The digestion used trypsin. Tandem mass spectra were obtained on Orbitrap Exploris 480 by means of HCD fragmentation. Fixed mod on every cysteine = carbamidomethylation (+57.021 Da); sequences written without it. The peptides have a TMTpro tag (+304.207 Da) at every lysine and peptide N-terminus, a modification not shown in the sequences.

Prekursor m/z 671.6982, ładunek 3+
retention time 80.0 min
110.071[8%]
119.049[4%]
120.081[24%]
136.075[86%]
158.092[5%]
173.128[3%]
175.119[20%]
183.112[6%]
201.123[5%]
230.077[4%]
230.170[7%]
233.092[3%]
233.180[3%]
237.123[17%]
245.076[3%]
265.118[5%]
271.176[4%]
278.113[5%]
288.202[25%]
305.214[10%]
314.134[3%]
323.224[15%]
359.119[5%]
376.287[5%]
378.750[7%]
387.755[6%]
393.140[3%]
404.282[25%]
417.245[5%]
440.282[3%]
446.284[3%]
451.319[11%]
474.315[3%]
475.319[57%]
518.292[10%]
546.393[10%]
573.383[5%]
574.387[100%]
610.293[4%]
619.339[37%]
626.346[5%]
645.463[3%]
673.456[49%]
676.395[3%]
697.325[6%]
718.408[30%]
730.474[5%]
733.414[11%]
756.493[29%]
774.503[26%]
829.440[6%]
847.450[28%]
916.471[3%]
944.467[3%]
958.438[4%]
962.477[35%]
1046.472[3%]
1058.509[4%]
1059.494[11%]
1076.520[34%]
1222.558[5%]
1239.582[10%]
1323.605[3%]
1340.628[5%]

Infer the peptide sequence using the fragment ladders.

The precursor is at m/z 671.6982, its charge is 3+, and its neutral mass is 2012.073 Da.

From a start of water plus a proton (19.018), the y ions read from the C-terminal end:
y1 175.119: +156.101 = R
y2 288.202: +113.083 = L/I
y3 417.245: +129.043 = E
y4 518.292: +101.047 = T
y5 619.339: +101.047 = T
y6 718.408: +99.069 = V
y7 847.450: +129.042 = E
y8 962.477: +115.027 = maybe D
y9 1076.520: +114.043 = N
y10 1239.582: +163.062 = Y
y11 1340.628: +101.046 = T
Taking the last y ion from MH+ leaves 672.45 = a gap, left open

The b series is read from the N-terminus and starts from a proton (1.007):
b1 404.282: +403.275 = V with the terminal +304.21
b2 475.319: +71.037 = A
b3 574.387: +99.068 = V
b4 673.456: +99.069 = V
b5 774.503: +101.047 = T

From these steps alone: VAVVTYN(115.027 Da)EVTTELR. Any L could be I.

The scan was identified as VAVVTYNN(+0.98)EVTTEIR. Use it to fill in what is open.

N(+0.98) weighs 115.027, for the gap of 115.027.
Calculated mass 2012.075 Da; observed 2012.073 Da.

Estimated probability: 0.98
Interpreted peaks: 574.387 [b3] | 136.075 [imm. Y] | 475.319 [b2] | 673.456 [b4] | 619.339 [y5] | 962.477 [y8] | 1076.520 [y9] | 718.408 [y6] | 756.493 [b5-H2O] | 847.450 [y7] | 774.503 [b5] | 288.202 [y2] | 404.282 [b1] | 175.119 [y1] | 237.123 [int. TY-CO] | 1059.494 [y9-NH3] | 546.393 [a3] | 305.214 [cleaved tag] | 518.292 [y4] | 1239.582 [y10] | 183.112 [int. VT-H2O] | 829.440 [y7-H2O] | 278.113 [int. YN] | 1222.558 [y10-NH3] | 376.287 [a1] | 417.245 [y3] | 359.119 [int. NN(+0.98)E] | 1340.628 [y11] | 158.092 [y1-NH3] | 265.118 [int. TY] | 201.123 [int. VT] | 271.176 [y2-NH3] | 230.077 [int. NN(+0.98)] | 1058.509 [y9-H2O] | 645.463 [a4] | 944.467 [y8-H2O] | 245.076 [int. N(+0.98)E] | 1323.605 [y11-NH3] | 173.128 [int. VT-CO] | 393.140 [int. YNN(+0.98)]